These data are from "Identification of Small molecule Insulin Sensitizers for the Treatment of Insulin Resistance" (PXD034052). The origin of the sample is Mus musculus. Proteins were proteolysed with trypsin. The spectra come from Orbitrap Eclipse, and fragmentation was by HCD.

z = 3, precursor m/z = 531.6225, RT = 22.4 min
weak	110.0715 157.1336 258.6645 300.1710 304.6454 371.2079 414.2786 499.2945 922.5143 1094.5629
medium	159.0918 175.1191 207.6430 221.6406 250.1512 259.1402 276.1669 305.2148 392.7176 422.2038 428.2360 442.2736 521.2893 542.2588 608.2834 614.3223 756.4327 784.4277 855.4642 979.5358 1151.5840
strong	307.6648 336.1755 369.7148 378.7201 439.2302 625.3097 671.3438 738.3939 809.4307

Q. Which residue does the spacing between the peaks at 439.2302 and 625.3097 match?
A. With a residue mass of 186.0793, tryptophan (W) matches the gap of 186.0795.

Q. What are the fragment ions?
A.
175.12: y1
276.17: y2
439.23: y3
625.31: y4
738.39: y5
809.43: y6
922.51: y7
979.54: y8
1094.56: y9
1151.58: y10
442.27: b1
221.64: b1++
499.29: b2
250.15: b2++
614.32: b3
307.66: b3++
671.34: b4
336.18: b4++
784.43: b5
392.72: b5++
855.46: b6
428.24: b6++
259.14: y2-NH3
422.20: y3-NH3
608.28: y4-NH3
304.65: y4-NH3++
414.28: a1
756.43: a5
300.17: internal LW
371.21: internal ALW
110.07: Imm-H
159.09: Imm-W
305.21: tag ion

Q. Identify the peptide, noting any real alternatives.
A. (+304.21)-HGDGIALWYTR
Match confidence: confident
Also possible: none in contention

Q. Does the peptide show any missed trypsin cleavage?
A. No site was missed.

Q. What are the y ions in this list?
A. y1, y2, y3, y4, y5, y6, y7, y8, y9 and y10.